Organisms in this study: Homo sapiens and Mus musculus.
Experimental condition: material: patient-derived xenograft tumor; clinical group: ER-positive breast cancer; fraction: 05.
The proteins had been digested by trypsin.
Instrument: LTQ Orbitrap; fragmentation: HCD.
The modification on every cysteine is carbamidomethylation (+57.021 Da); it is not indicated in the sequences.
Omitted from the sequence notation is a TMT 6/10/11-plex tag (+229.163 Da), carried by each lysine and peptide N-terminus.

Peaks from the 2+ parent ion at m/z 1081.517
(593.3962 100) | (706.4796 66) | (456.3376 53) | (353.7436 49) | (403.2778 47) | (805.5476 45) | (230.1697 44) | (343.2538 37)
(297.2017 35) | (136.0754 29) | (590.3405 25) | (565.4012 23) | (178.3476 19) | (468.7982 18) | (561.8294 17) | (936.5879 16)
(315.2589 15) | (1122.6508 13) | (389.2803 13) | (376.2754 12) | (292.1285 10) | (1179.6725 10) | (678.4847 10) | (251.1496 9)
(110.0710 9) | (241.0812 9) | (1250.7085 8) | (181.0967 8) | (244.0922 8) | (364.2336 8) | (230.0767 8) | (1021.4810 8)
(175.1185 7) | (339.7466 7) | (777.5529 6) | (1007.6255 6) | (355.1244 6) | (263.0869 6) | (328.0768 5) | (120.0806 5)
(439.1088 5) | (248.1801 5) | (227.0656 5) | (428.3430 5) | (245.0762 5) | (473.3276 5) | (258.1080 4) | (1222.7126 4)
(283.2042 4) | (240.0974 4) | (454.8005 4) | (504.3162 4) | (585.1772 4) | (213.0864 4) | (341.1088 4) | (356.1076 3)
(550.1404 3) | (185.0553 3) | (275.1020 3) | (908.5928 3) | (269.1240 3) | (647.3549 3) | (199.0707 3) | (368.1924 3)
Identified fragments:
593.3962,b3
706.4796,b4
456.3376,b2
805.5476,b5
230.1697,tag ion
343.2538,b1
136.0754,Y immonium
590.3405,b9 2+
565.4012,a3
561.8294,b8 2+
936.5879,b6
315.2589,a1
1122.6508,b8
292.1285,internal YQ
1179.6725,b9
678.4847,a4
251.1496,internal LH
110.0710,H immonium
1250.7085,b10
244.0922,internal ADG
364.2336,internal LHL
230.0767,internal DN
777.5529,a5
1007.6255,b7
263.0869,y2
428.3430,a2
245.0762,y2-H2O
258.1080,internal QE
1222.7126,a10
240.0974,internal QE-H2O
908.5928,a6
Possible sequences:
* ILHLVMADGAYQEDNDE	very high
Modifications: only the fixed ones | Elemental formula: C90[13C]4H145N22[15N]O33S | Theoretical neutral mass: 2161.0200 Da | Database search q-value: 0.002 | Measured neutral mass: 2161.019 Da